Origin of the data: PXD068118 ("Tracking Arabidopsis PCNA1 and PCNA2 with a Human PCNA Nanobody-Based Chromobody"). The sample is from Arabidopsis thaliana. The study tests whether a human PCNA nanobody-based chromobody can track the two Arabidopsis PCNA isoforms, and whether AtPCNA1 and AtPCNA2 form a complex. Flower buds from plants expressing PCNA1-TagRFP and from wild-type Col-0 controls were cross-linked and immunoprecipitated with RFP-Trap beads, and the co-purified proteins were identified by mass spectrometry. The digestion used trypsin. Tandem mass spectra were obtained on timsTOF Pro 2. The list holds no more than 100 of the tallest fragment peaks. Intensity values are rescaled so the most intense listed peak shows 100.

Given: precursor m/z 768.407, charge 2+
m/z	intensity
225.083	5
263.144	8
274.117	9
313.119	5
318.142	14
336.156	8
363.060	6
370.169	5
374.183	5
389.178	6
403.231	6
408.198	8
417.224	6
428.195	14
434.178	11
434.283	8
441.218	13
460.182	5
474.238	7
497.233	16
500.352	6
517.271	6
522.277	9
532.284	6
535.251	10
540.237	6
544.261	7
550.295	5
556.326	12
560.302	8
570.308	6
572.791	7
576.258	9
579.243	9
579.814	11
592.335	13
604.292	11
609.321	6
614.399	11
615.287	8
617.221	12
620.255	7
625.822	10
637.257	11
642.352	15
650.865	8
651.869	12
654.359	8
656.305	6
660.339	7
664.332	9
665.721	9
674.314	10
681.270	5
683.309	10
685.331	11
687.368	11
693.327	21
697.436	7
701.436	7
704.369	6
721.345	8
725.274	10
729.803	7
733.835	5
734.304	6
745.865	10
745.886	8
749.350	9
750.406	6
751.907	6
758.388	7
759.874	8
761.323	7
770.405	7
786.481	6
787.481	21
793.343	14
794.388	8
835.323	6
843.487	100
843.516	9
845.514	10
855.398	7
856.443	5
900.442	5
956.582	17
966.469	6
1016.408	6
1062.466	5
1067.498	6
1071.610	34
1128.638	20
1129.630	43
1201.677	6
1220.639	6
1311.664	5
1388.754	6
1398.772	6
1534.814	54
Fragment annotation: 500.352 is y4 | 614.399 is y5 +N | 786.481 is y7 +TA | 843.516 is y8 +G | 956.582 is y9 +I | 1071.610 is y10 +D | 1128.638 is y11 +G | 650.865 is y13 2+ +TA | 336.156 is b3 +FST | 579.243 is b6 +AGD | 749.350 is b8 +IG | 642.352 is y13-NH3 2+ | 318.142 is b3-H2O | 389.178 is b4-H2O | 674.314 is b7-H2O | 1534.814 is precursor | 787.481 is y7 iso1
Call: FSTAGDIGTANIVLR at M+1 (confidence 70%)